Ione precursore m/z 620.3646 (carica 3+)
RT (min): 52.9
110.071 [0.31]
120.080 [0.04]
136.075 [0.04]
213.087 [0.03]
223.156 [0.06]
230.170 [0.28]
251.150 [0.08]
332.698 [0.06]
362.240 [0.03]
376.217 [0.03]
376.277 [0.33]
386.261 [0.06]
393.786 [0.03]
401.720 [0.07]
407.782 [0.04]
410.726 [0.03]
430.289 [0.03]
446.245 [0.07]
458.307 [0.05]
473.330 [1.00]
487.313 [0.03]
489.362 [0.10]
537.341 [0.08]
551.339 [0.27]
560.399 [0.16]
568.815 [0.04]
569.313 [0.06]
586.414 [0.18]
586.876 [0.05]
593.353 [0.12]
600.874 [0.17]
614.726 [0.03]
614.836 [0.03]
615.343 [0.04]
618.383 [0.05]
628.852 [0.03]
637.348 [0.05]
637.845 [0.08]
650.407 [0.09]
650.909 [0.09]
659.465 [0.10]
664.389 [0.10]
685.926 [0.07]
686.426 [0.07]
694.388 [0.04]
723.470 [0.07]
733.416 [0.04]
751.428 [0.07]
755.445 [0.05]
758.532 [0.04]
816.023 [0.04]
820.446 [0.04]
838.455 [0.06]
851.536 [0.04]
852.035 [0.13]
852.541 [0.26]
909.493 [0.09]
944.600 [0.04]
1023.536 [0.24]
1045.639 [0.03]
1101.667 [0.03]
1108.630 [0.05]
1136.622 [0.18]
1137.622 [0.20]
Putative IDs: {"(+229.16)-K(+72.02)YASSANLHLPK(+229.16)": "75%"}
Precursor neutral mass: 1858.072 Da
Peak labels: 376.277 (y1) | 473.330 (y2) | 586.414 (y3) | 723.470 (y4) | 362.240 (y4^2) | 430.289 (b1) | 593.353 (b2) | 664.389 (b3) | 332.698 (b3^2) | 751.428 (b4) | 376.217 (b4^2) | 838.455 (b5) | 909.493 (b6) | 1023.536 (b7) | 1136.622 (b8) | 568.815 (b8^2) | 637.348 (b9^2) | 733.416 (b4-18) | 820.446 (b5-18) | 410.726 (b5-18^2) | 446.245 (b6-18^2) | 1108.630 (a8) | 223.156 (int. LH-28) | 251.150 (int. LH) | 110.071 (imm. H) | 136.075 (imm. Y) | 230.170 (intact tag) | 569.313 (b8^2 13C) | 1137.622 (b8 13C)

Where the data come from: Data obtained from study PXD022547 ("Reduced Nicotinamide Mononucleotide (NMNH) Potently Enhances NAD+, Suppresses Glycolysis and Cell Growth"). Organism of origin: Homo sapiens. Experimental condition: material: cultured cells. Protein digestion was performed with trypsin. How were the spectra acquired? On Orbitrap Fusion Lumos, using HCD.